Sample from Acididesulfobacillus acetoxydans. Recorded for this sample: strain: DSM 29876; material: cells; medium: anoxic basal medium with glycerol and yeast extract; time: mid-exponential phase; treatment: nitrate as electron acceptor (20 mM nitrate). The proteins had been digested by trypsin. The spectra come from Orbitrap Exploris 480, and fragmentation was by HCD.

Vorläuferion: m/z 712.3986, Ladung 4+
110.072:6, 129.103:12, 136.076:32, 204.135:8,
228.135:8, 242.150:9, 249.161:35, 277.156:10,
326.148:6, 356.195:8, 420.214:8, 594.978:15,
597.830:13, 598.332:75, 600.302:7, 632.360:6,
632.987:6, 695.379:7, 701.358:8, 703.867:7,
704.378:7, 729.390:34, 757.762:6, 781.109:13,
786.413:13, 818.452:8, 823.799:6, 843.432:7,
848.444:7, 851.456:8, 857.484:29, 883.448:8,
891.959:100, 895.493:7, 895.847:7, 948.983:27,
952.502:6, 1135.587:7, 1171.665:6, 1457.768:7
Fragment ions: {"781.109": "y21+++", "823.799": "y22+++", "857.484": "y23+++", "277.156": "b2", "129.103": "y1-H2O", "249.161": "a2", "110.072": "imm H", "136.076": "imm Y"}
Possible sequences:
1. YITQASGEKLVVHQLSRDDVPHLLK | 60%
Observed mass: 2845.565 Da
Further peaks fit a co-eluting peptide: AGLNPNNPPKTWSELVTDGK [z=3] - y2 204.135, b3 242.150, b4 356.195, y6 632.360, y13 1457.768